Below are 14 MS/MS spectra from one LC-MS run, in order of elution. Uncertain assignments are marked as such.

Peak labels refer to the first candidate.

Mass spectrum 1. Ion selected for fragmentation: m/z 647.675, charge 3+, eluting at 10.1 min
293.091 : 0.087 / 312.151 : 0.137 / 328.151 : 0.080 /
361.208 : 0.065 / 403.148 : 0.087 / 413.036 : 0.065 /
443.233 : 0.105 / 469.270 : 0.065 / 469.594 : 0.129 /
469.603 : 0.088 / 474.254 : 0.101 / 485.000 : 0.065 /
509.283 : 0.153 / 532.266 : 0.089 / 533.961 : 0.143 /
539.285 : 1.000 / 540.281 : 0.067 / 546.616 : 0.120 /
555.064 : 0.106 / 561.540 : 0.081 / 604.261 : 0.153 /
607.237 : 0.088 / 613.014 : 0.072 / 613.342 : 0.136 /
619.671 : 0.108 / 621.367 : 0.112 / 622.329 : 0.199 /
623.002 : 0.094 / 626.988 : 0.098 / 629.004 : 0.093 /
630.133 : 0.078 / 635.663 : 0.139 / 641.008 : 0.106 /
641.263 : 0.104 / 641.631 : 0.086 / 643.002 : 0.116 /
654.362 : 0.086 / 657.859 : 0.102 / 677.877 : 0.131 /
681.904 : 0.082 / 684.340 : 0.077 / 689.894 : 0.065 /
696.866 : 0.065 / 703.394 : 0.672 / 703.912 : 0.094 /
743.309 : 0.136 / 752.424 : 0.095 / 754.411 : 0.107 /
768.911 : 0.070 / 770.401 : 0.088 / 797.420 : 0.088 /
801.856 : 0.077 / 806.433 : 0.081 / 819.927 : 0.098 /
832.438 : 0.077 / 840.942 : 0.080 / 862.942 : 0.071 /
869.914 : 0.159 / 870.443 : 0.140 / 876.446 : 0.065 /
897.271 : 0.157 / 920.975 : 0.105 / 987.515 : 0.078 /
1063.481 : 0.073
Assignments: nothing assigned
ID: not identified
Neutral mass: 1940.003 Da

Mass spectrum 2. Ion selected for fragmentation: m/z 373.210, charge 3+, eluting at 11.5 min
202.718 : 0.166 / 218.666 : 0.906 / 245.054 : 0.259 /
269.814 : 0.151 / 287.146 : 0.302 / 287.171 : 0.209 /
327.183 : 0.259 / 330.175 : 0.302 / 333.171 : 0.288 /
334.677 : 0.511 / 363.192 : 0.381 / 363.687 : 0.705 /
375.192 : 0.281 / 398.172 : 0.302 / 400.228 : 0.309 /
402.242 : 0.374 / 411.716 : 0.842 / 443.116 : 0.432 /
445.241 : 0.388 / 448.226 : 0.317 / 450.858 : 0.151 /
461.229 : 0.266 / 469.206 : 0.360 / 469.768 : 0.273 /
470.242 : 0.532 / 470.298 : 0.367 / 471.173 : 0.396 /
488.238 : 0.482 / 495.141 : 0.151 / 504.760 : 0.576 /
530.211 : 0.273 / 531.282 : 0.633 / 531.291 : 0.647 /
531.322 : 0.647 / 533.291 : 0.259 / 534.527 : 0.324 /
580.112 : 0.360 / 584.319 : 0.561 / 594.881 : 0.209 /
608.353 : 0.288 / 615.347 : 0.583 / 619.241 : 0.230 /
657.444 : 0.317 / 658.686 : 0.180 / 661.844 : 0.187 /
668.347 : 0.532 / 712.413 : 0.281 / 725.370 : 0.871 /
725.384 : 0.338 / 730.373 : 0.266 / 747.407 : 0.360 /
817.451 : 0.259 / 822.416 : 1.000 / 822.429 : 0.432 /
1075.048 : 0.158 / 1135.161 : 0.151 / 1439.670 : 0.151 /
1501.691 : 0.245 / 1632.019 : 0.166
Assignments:
  402.24 y4+
  531.29 y5+ +E
  668.35 y6+ +H
  334.68 y6++
  725.37 y7+ +G
  363.19 y7++
  822.42 y8+ +P
  411.72 y8++
ID: VPVPGHEGRIG - secure
Calculated mass: 1116.6040 Da; Source protein: Long-chain fatty acid transport protein 2 (Slc27a2, O35488); Neutral mass: 1116.608 Da

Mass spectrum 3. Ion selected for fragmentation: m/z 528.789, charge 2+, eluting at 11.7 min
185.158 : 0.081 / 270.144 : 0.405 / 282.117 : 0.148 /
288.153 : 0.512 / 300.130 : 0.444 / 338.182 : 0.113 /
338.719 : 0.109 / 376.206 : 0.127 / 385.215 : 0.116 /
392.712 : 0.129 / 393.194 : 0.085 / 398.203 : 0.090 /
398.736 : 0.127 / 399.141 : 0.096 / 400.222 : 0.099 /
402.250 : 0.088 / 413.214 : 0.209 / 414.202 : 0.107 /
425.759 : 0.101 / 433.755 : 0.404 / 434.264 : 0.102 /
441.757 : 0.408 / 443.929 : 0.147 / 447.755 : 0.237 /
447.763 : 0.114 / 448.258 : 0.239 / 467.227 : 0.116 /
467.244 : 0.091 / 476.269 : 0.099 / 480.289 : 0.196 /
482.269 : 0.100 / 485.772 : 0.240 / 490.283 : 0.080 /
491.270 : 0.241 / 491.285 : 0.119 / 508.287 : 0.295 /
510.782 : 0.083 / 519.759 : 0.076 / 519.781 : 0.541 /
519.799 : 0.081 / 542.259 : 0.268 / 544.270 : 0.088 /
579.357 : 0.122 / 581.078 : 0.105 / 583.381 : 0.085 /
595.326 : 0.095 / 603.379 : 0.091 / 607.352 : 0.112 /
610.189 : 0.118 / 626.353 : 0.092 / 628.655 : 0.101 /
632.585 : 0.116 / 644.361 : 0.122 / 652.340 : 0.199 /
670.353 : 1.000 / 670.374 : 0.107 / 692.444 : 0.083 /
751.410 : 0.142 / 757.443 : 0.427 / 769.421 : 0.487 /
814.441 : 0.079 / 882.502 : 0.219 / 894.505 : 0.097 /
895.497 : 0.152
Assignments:
  300.13 y3+ +HSG
  413.21 y4+ +L
  542.26 y5+ +E
  670.35 y6+ +K
  769.42 y7+ +V
  385.22 y7++
  882.50 y8+ +L
  441.76 y8++
  288.15 b3+ +SSL
  644.36 b6+ +VKE
  757.44 b7+ +L
  894.51 b8+ +H
  447.76 b8++
  491.27 b9++ +S
  282.12 y3-H2O+
  652.34 y6-H2O+
  751.41 y7-H2O+
  376.21 y7-H2O++
  476.27 y9-H2O++
  270.14 b3-H2O+
  626.35 b6-H2O+
  482.27 b9-H2O++
  519.78 parent-H2O++
  338.18 internal LHS
  467.23 internal ELHS
  508.29 internal KELH
  448.26 b8++ 13C
ID: SSLVKELHSG - secure
Calculated mass: 1055.5611 Da; Source protein: Dystrobrevin beta (Dtnb, O70585); Neutral mass: 1055.563 Da

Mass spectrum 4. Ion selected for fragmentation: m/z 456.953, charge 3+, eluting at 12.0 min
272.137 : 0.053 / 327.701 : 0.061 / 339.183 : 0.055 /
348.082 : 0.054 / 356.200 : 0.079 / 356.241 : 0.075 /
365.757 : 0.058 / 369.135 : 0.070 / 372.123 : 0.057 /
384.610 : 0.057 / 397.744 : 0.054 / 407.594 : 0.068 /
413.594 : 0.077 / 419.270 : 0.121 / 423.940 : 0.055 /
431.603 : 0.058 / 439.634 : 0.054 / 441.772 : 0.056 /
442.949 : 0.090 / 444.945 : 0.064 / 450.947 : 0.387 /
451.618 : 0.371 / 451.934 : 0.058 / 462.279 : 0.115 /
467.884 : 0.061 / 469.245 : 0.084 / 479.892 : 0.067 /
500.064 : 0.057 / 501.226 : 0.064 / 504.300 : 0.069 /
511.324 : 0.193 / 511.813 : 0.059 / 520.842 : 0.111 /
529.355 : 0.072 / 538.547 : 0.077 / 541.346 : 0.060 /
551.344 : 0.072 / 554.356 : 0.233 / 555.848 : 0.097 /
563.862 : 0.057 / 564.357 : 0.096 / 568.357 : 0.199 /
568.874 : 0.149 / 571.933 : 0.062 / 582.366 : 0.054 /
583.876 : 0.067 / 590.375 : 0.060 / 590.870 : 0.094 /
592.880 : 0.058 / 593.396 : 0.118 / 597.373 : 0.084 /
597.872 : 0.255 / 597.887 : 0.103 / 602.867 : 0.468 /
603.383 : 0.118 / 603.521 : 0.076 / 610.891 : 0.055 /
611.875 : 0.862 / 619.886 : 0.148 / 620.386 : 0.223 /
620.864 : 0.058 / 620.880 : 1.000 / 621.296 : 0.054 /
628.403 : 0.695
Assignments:
  365.76 y6++
  592.88 y10++
  628.40 y11++ +A
  419.27 y11+++
  469.25 b4+
  462.28 b8++
  511.81 b9++ +V
  568.36 b10++ +L
  611.88 b11++ +S
  583.88 y10-H2O++
  619.89 y11-NH3++
  602.87 b11-H2O++
  450.95 parent-H2O+++
  620.39 y11-NH3++ 13C
ID: [Acetyl]-AAQRLGKRVLSK - probable
Calculated mass: 1367.8361 Da; Source protein: Protein phosphatase 1 regulatory subunit 14A (Ppp1r14a, Q91VC7); Neutral mass: 1367.837 Da

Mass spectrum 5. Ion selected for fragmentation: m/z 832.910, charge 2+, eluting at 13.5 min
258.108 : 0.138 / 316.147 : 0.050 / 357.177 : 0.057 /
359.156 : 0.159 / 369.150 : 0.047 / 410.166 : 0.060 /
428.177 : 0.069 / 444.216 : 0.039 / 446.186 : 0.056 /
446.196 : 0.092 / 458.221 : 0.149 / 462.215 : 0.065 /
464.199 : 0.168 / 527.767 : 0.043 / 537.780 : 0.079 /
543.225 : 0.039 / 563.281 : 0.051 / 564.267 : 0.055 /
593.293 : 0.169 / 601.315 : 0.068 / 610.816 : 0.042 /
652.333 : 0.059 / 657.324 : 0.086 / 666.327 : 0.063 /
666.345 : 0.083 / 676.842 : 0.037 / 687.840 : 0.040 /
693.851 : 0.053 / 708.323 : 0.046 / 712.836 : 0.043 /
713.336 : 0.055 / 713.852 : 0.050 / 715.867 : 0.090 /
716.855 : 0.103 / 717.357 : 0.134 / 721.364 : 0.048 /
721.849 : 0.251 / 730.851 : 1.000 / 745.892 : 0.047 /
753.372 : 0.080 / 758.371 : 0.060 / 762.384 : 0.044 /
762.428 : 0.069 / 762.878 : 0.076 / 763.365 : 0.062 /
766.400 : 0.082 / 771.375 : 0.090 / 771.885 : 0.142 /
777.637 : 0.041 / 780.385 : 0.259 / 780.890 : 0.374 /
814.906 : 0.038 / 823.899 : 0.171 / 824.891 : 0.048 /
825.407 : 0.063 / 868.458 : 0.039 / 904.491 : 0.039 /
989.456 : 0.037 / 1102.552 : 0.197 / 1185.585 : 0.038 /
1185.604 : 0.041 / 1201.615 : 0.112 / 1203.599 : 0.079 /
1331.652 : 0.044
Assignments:
  462.22 y4+
  1201.62 y11+
  601.32 y11++
  464.20 b5+
  989.46 b10+
  1102.55 b11+ +L
  1203.60 b12+ +T
  1331.65 b13+ +Q
  666.33 b13++
  730.85 b14++ +E
  780.39 b15++ +V
  316.15 y3-H2O+
  444.22 y4-H2O+
  780.89 y15-NH3++
  258.11 b3-H2O+
  359.16 b4-H2O+
  446.19 b5-H2O+
  771.38 b8-NH3+
  1185.59 b12-H2O+
  593.29 b12-H2O++
  657.32 b13-H2O++
  721.85 b14-H2O++
  771.89 b15-NH3++
  823.90 parent-H2O++
  357.18 internal QEV
  458.22 internal TQEV
ID: SSTTSPARNSLTQEVS - probable
Calculated mass: 1663.8013 Da; Source protein: Complement component receptor 1-like protein (Cr1l, Q64735); Neutral mass: 1663.805 Da

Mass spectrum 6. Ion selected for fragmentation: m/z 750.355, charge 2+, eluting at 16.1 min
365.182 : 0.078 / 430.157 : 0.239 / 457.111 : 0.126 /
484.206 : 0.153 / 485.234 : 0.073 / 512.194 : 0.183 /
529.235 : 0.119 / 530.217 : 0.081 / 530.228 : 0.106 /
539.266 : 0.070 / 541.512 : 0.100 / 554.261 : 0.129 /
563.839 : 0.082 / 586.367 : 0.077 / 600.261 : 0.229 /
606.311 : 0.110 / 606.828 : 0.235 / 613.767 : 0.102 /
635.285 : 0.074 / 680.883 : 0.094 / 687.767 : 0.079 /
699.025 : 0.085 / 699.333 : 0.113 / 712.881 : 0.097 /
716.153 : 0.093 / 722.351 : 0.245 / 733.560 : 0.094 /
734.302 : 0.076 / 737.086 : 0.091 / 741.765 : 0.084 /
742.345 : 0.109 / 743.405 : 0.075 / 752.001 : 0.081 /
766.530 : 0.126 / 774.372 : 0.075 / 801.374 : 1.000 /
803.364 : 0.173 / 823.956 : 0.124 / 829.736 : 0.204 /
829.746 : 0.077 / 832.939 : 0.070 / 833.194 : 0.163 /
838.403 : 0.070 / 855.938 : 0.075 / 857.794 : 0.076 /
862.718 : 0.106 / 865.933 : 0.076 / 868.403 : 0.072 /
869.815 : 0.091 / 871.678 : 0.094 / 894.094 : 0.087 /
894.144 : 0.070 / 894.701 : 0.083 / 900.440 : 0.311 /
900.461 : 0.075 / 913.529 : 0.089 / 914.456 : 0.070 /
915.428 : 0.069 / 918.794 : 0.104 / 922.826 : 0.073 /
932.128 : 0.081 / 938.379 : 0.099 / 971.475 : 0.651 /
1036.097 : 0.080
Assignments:
  801.37 y7+
  900.44 y8+ +V
  971.48 y9+ +A
  430.16 b4+
  600.26 b6+ +VA
  699.33 b7+ +V
  512.19 b5-NH3+
ID: DAENVAVPEAAEER - probable
Calculated mass: 1498.6900 Da; Source protein: Eukaryotic translation initiation factor 3 subunit B (Eif3b, Q8JZQ9); Neutral mass: 1498.695 Da

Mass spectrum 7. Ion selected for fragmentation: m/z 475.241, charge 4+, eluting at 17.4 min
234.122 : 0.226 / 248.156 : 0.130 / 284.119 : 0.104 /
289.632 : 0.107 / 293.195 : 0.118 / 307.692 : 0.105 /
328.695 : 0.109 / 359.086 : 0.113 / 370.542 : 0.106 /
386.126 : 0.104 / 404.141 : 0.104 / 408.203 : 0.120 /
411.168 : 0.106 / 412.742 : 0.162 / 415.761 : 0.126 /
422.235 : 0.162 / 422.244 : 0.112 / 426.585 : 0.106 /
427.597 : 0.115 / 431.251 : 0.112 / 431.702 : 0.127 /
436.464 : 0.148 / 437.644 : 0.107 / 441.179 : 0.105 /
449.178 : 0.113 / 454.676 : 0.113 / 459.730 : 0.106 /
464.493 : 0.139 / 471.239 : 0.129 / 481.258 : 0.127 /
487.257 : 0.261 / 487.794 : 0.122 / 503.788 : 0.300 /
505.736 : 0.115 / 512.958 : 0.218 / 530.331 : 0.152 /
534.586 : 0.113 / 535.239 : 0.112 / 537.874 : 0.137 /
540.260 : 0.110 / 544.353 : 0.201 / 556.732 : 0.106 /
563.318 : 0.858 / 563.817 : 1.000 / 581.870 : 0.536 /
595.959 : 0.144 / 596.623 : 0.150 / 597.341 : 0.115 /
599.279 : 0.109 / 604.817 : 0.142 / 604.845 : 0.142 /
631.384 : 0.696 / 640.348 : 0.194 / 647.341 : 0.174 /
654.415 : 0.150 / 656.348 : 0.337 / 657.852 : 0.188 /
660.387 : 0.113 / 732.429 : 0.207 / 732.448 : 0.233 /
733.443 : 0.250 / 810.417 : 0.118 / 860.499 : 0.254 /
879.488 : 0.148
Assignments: nothing assigned
ID: no confident match
Neutral mass: 1896.935 Da

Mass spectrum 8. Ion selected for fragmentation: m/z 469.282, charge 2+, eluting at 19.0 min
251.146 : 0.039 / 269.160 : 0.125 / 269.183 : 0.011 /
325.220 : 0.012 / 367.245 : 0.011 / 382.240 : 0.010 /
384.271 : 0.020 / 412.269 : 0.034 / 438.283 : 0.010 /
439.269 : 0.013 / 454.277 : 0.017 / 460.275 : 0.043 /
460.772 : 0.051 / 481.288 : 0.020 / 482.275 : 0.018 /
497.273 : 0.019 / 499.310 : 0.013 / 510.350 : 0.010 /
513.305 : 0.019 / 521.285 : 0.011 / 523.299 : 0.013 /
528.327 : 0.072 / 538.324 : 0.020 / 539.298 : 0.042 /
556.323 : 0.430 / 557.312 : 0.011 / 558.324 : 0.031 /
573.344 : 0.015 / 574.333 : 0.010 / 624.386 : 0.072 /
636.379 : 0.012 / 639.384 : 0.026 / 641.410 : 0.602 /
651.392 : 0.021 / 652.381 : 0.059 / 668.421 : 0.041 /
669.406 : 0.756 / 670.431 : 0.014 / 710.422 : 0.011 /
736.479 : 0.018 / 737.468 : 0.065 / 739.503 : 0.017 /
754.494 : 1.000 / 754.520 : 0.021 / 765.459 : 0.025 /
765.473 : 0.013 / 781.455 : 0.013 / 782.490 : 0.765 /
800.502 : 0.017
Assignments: nothing assigned
ID: no confident match
Neutral mass: 936.549 Da

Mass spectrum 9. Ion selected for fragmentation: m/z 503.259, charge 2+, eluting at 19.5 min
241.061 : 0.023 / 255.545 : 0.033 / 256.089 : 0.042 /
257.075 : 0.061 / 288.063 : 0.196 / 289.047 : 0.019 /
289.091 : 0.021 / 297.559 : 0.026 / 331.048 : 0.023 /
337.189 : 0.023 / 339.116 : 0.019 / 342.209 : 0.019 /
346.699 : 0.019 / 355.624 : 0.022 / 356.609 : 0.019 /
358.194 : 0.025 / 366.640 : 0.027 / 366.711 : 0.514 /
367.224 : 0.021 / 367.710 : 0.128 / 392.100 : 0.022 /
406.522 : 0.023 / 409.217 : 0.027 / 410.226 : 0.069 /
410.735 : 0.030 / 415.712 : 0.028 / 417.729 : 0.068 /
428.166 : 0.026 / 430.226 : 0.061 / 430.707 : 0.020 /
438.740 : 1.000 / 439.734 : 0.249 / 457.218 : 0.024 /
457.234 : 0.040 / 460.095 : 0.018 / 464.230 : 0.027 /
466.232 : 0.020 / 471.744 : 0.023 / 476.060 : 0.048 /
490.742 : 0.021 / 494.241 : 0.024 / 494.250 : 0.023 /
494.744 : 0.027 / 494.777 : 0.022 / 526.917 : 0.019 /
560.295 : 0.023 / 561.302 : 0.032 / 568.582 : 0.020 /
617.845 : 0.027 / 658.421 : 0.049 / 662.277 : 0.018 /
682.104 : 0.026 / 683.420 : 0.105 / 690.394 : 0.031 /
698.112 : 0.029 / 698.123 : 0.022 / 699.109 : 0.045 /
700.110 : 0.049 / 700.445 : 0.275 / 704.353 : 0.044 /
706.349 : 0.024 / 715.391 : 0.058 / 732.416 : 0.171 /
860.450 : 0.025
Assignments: nothing assigned
ID: no peptide assigned
Neutral mass: 1004.503 Da

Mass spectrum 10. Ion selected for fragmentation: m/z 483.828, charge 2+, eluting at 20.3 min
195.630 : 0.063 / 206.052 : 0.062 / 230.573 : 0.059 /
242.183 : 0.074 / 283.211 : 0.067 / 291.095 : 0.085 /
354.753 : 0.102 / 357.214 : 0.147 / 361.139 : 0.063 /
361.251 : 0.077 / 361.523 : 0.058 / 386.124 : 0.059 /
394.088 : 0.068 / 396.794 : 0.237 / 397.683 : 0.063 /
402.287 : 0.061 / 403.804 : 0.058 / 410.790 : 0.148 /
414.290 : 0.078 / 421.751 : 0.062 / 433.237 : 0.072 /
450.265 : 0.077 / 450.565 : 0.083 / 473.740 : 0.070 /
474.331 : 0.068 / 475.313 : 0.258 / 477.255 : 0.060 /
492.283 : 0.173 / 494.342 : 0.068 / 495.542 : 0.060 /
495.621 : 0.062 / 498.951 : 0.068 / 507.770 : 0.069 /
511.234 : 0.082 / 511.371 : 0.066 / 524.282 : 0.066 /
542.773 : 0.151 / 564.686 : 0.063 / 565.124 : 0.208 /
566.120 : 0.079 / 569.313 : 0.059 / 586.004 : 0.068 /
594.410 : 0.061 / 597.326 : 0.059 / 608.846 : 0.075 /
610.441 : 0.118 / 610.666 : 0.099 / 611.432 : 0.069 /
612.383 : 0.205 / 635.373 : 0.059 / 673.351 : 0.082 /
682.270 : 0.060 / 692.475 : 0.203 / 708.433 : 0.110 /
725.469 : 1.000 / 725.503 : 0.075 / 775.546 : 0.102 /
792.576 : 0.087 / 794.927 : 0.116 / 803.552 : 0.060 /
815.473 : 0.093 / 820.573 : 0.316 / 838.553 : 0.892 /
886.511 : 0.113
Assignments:
  357.21 y3+ +PLQ
  612.38 y5+ +RV
  725.47 y6+ +I
  838.55 y7+ +L
  242.18 b2+ +KL
  511.37 b4+ +IR
  610.44 b5+ +V
  820.57 b7+ +PL
  410.79 b7++
  708.43 y6-NH3+
  494.34 b4-NH3+
  803.55 b7-NH3+
  792.58 a7+
  475.31 parent-NH3++
ID: KLIRVPLQ - probable
Calculated mass: 965.6386 Da; Source protein: Napsin-A (Napsa, O09043); Neutral mass: 965.641 Da

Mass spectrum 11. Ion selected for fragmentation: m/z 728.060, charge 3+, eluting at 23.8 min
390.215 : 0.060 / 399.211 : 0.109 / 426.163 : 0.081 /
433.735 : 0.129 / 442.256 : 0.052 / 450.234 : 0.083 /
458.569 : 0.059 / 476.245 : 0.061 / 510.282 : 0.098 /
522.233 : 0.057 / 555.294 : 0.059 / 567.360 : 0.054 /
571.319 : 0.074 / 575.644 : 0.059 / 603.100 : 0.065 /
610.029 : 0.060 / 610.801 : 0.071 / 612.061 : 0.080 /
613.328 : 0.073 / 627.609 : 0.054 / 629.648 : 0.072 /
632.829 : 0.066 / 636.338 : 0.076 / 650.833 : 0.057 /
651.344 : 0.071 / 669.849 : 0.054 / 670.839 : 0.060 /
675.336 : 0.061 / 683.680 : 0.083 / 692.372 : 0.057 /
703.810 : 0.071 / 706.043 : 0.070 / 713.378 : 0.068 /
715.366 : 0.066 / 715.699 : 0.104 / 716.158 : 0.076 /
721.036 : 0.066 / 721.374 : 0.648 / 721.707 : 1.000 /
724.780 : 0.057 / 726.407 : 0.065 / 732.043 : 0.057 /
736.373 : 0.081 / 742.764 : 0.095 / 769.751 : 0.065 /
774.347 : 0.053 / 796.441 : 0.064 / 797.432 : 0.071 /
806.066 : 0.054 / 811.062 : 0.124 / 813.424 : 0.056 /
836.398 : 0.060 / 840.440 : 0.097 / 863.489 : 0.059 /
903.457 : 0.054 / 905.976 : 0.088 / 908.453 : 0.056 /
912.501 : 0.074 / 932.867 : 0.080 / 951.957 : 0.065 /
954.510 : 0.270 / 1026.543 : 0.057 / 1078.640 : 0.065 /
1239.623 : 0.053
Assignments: nothing assigned
ID: unknown
Neutral mass: 2181.158 Da

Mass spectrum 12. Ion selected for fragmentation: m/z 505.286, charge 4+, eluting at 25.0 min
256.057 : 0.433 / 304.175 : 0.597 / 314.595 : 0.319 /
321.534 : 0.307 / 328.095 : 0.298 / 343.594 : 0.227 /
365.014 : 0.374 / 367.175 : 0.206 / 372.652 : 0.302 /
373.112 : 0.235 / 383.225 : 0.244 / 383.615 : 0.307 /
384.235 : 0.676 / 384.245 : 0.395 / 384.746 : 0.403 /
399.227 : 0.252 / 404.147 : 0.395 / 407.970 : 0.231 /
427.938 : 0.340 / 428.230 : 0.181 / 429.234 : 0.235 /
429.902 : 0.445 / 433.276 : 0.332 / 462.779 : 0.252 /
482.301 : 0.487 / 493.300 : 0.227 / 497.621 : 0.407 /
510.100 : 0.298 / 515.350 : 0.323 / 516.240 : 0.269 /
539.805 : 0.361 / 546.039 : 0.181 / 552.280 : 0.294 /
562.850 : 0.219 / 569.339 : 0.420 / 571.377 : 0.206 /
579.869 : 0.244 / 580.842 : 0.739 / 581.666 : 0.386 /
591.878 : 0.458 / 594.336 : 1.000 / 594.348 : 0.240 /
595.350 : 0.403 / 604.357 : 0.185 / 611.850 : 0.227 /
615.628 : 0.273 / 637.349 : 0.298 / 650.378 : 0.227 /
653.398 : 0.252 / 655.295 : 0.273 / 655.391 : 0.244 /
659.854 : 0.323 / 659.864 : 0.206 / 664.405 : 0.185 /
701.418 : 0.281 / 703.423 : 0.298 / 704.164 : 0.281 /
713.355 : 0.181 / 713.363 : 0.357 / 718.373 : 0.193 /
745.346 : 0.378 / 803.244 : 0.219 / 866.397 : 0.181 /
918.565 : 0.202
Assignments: nothing assigned
ID: none found
Neutral mass: 2017.115 Da

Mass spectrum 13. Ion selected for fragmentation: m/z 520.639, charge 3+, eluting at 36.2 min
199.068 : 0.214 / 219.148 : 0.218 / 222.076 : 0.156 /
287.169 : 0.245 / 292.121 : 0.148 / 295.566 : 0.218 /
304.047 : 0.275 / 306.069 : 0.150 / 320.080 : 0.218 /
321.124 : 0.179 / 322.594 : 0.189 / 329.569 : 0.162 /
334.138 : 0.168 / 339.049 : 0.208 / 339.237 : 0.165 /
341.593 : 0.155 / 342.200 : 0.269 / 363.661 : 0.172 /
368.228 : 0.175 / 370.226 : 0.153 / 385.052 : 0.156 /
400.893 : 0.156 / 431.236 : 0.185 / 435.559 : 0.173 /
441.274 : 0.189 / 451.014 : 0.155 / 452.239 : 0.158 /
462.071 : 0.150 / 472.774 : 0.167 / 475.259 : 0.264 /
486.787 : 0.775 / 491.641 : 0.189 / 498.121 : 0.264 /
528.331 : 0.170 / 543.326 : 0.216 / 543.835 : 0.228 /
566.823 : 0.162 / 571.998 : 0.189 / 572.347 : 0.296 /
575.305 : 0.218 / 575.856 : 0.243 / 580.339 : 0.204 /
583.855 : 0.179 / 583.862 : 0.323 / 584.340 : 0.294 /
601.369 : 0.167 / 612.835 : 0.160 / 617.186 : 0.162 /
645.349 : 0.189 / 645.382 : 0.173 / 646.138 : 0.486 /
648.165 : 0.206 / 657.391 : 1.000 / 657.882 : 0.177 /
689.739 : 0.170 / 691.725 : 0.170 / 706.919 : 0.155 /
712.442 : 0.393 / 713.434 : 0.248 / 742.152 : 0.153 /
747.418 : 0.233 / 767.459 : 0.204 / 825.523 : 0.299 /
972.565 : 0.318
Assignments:
  747.42 y7+
  972.57 y9+ +PK
  486.79 y9++
  543.33 y10++ +L
  657.39 y12++ +LD
  475.26 b4+
  706.92 b13++
  219.15 a2+
  287.17 internal TGK
  339.24 internal LPK
  342.20 internal LDL
  584.34 internal PKTVTG
ID: FVLDLPKTVTGKIE - favoured
Neutral mass: 1558.895 Da

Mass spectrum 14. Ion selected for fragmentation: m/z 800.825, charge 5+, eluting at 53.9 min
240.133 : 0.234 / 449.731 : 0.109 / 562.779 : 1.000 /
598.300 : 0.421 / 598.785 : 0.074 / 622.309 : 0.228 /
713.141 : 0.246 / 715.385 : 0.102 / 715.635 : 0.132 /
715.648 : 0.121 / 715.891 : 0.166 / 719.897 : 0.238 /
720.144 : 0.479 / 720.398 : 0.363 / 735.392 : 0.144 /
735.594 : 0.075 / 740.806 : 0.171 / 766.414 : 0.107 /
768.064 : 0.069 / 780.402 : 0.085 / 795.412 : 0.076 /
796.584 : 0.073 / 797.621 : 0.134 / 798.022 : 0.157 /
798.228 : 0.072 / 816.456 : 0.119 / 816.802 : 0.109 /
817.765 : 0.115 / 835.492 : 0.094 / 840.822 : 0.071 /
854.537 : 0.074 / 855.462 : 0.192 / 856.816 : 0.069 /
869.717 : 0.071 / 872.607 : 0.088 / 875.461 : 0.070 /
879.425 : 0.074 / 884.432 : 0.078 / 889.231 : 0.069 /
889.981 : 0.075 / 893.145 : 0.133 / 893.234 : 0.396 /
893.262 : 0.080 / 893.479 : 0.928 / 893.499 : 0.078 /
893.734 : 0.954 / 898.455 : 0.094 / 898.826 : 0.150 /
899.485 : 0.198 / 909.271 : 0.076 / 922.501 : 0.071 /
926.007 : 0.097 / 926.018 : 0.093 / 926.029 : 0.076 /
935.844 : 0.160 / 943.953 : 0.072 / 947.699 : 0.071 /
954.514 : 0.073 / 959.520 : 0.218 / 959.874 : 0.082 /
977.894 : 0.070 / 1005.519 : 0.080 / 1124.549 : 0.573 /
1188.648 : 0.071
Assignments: nothing assigned
ID: unassigned
Neutral mass: 3999.089 Da

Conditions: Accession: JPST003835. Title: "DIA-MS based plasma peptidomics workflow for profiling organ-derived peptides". The analysed material came from Mus musculus. Conditions of this sample: material: kidney; extract: endogenous peptide extract. Take into account that no protease digestion was applied to these peptides. Mass spectrometer used: timsTOF HT.